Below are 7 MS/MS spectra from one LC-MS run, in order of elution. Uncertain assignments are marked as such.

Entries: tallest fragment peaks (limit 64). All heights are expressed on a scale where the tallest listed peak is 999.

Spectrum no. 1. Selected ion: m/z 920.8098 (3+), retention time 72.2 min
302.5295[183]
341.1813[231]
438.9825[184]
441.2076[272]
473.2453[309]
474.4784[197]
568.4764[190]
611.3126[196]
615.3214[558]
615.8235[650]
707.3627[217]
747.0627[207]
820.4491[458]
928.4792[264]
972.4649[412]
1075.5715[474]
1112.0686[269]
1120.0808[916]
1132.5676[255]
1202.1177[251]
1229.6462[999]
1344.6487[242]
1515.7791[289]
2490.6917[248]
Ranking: {"LASSYPSQAGVALTANPGPSAPLHSNPR": "90%"}
Source protein: Isoform 2 of C-terminal-binding protein 2 (Ctbp2, P56546-2) | Residues: 452-479
Assigned peaks:
302.5295[183] unassigned
341.1813[231] b4-H2O
438.9825[184] unassigned
441.2076[272] int. PSQAG
473.2453[309] y4
474.4784[197] unassigned
568.4764[190] unassigned
611.3126[196] unassigned
615.3214[558] y12²⁺
615.8235[650] y12²⁺ 13C
707.3627[217] unassigned
747.0627[207] unassigned
820.4491[458] y7
928.4792[264] y19²⁺
972.4649[412] unassigned
1075.5715[474] y10
1112.0686[269] unassigned
1120.0808[916] y23²⁺
1132.5676[255] b12
1202.1177[251] unassigned
1229.6462[999] y12
1344.6487[242] unassigned
1515.7791[289] y15
2490.6917[248] unassigned

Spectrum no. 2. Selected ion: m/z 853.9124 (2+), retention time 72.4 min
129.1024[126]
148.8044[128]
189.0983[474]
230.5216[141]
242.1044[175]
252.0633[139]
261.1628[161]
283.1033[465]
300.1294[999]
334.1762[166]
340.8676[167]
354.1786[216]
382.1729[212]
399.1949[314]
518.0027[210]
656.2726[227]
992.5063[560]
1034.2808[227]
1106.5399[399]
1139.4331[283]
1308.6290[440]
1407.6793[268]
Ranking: {"NGQVVC[Carbamidomethyl]SIQENPSFK": "60%"}
Assigned peaks:
129.1024[126] y1-H2O
148.8044[128] unassigned
189.0983[474] unassigned
230.5216[141] unassigned
242.1044[175] unassigned
252.0633[139] unassigned
261.1628[161] unassigned
283.1033[465] b3-NH3
300.1294[999] b3
334.1762[166] unassigned
340.8676[167] unassigned
354.1786[216] unassigned
382.1729[212] b4-NH3
399.1949[314] b4
518.0027[210] unassigned
656.2726[227] unassigned
992.5063[560] unassigned
1034.2808[227] unassigned
1106.5399[399] unassigned
1139.4331[283] unassigned
1308.6290[440] y11
1407.6793[268] y12

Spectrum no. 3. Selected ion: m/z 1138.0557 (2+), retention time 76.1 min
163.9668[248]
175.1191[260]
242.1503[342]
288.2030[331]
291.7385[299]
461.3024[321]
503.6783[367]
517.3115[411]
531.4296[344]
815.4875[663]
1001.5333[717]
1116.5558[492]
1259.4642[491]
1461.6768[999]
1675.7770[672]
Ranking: {"LQEQTTLDTEDGEGLQQTLR": "90%"}
Source protein: Rootletin (Crocc, Q8CJ40) | Residues: 437-456
Assigned peaks:
163.9668[248] unassigned
175.1191[260] y1
242.1503[342] b2
288.2030[331] y2
291.7385[299] unassigned
461.3024[321] unassigned
503.6783[367] unassigned
517.3115[411] y4
531.4296[344] unassigned
815.4875[663] y7
1001.5333[717] y9
1116.5558[492] y10
1259.4642[491] unassigned
1461.6768[999] y13
1675.7770[672] unassigned

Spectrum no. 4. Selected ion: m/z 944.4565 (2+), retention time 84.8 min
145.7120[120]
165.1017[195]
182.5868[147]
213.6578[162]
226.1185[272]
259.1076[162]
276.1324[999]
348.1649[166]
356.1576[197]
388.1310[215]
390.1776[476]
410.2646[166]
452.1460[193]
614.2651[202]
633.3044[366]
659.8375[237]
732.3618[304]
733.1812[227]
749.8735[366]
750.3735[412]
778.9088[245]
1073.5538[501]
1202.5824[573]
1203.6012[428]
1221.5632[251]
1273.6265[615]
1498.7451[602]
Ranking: {"FQNPQAEGVNAVEDEIK": "90%"}
Source protein: AP2-associated protein kinase 1 (Aak1, Q3UHJ0) | Residues: 202-218
Assigned peaks:
145.7120[120] unassigned
165.1017[195] unassigned
182.5868[147] unassigned
213.6578[162] unassigned
226.1185[272] int. PQ
259.1076[162] b2-NH3
276.1324[999] b2
348.1649[166] unassigned
356.1576[197] unassigned
388.1310[215] unassigned
390.1776[476] b3
410.2646[166] unassigned
452.1460[193] unassigned
614.2651[202] unassigned
633.3044[366] y5
659.8375[237] unassigned
732.3618[304] unassigned
733.1812[227] unassigned
749.8735[366] y14²⁺
750.3735[412] y14²⁺ 13C
778.9088[245] unassigned
1073.5538[501] y10
1202.5824[573] y11
1203.6012[428] unassigned
1221.5632[251] unassigned
1273.6265[615] y12
1498.7451[602] y14

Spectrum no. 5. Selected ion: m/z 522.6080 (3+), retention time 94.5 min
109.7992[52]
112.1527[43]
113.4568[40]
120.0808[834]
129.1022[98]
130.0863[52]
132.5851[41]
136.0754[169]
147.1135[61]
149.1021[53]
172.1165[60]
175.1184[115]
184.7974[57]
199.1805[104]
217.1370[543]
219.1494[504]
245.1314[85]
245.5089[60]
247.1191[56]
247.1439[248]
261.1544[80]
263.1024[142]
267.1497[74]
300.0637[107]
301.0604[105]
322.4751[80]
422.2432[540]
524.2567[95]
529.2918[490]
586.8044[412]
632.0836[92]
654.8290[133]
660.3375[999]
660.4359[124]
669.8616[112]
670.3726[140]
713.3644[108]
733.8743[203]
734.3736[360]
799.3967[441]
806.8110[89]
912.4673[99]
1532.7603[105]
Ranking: {"VFFDVDIGGERVGR": "90%"}
Source protein: Peptidyl-prolyl cis-trans isomerase D (Ppid, Q9CR16) | Residues: 18-31
Assigned peaks:
109.7992[52] unassigned
112.1527[43] unassigned
113.4568[40] unassigned
120.0808[834] imm. F
129.1022[98] unassigned
130.0863[52] unassigned
132.5851[41] unassigned
136.0754[169] unassigned
147.1135[61] unassigned
149.1021[53] unassigned
172.1165[60] unassigned
175.1184[115] y1
184.7974[57] unassigned
199.1805[104] unassigned
217.1370[543] unassigned
219.1494[504] a2
245.1314[85] unassigned
245.5089[60] unassigned
247.1191[56] unassigned
247.1439[248] b2
261.1544[80] unassigned
263.1024[142] int. FD
267.1497[74] unassigned
300.0637[107] unassigned
301.0604[105] unassigned
322.4751[80] unassigned
422.2432[540] y8²⁺
524.2567[95] unassigned
529.2918[490] y10²⁺
586.8044[412] y11²⁺
632.0836[92] unassigned
654.8290[133] unassigned
660.3375[999] y12²⁺
660.4359[124] unassigned
669.8616[112] unassigned
670.3726[140] unassigned
713.3644[108] y7-NH3
733.8743[203] y13²⁺
734.3736[360] y13²⁺ 13C
799.3967[441] unassigned
806.8110[89] unassigned
912.4673[99] unassigned
1532.7603[105] unassigned

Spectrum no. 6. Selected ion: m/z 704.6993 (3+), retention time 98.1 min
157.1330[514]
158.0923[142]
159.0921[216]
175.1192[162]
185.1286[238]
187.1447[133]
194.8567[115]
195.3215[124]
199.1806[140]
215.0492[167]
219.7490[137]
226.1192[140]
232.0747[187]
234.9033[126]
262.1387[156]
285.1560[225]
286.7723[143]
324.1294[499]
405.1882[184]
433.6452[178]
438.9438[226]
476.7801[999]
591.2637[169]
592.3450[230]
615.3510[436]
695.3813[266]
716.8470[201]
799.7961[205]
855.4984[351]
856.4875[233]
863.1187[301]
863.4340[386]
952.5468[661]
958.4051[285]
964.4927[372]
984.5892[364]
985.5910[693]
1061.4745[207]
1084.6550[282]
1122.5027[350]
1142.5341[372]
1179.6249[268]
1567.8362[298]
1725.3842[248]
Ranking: {"ALSEC[Carbamidomethyl]YHLSVPPAVNLVDK": "90%"}
Assigned peaks:
157.1330[514] a2
158.0923[142] unassigned
159.0921[216] unassigned
175.1192[162] unassigned
185.1286[238] b2
187.1447[133] unassigned
194.8567[115] unassigned
195.3215[124] unassigned
199.1806[140] unassigned
215.0492[167] unassigned
219.7490[137] unassigned
226.1192[140] unassigned
232.0747[187] unassigned
234.9033[126] unassigned
262.1387[156] y2
285.1560[225] int. AVN
286.7723[143] unassigned
324.1294[499] unassigned
405.1882[184] unassigned
433.6452[178] unassigned
438.9438[226] unassigned
476.7801[999] y9²⁺
591.2637[169] unassigned
592.3450[230] int. PPAVNL
615.3510[436] unassigned
695.3813[266] unassigned
716.8470[201] unassigned
799.7961[205] unassigned
855.4984[351] y8
856.4875[233] unassigned
863.1187[301] unassigned
863.4340[386] unassigned
952.5468[661] y9
958.4051[285] unassigned
964.4927[372] y17²⁺
984.5892[364] unassigned
985.5910[693] unassigned
1061.4745[207] b9
1084.6550[282] unassigned
1122.5027[350] unassigned
1142.5341[372] b10-H2O
1179.6249[268] unassigned
1567.8362[298] unassigned
1725.3842[248] unassigned

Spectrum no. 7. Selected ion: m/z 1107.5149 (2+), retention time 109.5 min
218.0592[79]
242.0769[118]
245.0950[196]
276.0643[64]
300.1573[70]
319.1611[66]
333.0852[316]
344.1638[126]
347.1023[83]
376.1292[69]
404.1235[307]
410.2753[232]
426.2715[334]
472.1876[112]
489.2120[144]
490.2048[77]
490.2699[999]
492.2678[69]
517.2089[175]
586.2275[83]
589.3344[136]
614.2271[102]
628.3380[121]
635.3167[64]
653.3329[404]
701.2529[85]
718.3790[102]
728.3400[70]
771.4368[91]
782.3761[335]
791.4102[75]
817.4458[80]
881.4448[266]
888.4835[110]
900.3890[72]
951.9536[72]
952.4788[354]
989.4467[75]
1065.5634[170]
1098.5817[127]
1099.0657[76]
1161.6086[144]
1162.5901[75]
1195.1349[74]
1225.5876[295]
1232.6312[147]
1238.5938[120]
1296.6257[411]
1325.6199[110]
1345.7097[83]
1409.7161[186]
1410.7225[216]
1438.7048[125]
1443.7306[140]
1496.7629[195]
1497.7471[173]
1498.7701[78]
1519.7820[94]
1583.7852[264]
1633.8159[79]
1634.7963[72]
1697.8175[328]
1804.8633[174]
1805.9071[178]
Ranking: {"GC[Carbamidomethyl]DALNSSLAC[Carbamidomethyl]LAVEYPM[Oxidation]VK": "99%"}
Source protein: Phosducin (Pdc, Q9QW08) | Residues: 145-164
Assigned peaks:
218.0592[79] b2
242.0769[118] unassigned
245.0950[196] int. PM[Oxidation]
276.0643[64] int. C[Carbamidomethyl]D
300.1573[70] int. DAL
319.1611[66] unassigned
333.0852[316] b3
344.1638[126] int. PM[Oxidation]V
347.1023[83] int. C[Carbamidomethyl]DA
376.1292[69] a4
404.1235[307] b4
410.2753[232] unassigned
426.2715[334] y4-CH4SO
472.1876[112] unassigned
489.2120[144] a5
490.2048[77] unassigned
490.2699[999] y4
492.2678[69] unassigned
517.2089[175] b5
586.2275[83] unassigned
589.3344[136] y5-CH4SO
614.2271[102] b6-NH3
628.3380[121] unassigned
635.3167[64] unassigned
653.3329[404] y5
701.2529[85] b7-NH3
718.3790[102] y6-CH4SO
728.3400[70] unassigned
771.4368[91] unassigned
782.3761[335] y6
791.4102[75] unassigned
817.4458[80] y7-CH4SO
881.4448[266] y7
888.4835[110] y8-CH4SO
900.3890[72] b9-H2O
951.9536[72] unassigned
952.4788[354] y8
989.4467[75] b10
1065.5634[170] y9
1098.5817[127] unassigned
1099.0657[76] unassigned
1161.6086[144] unassigned
1162.5901[75] unassigned
1195.1349[74] unassigned
1225.5876[295] y10
1232.6312[147] y11-CH4SO
1238.5938[120] unassigned
1296.6257[411] y11
1325.6199[110] unassigned
1345.7097[83] y12-CH4SO
1409.7161[186] y12
1410.7225[216] y12 13C
1438.7048[125] unassigned
1443.7306[140] unassigned
1496.7629[195] y13
1497.7471[173] unassigned
1498.7701[78] unassigned
1519.7820[94] y14-CH4SO
1583.7852[264] y14
1633.8159[79] y15-CH4SO
1634.7963[72] unassigned
1697.8175[328] y15
1804.8633[174] unassigned
1805.9071[178] unassigned

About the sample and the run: Organism: Mus musculus. Digestion enzyme: trypsin. Spectra from Q Exactive, fragmentation method HCD.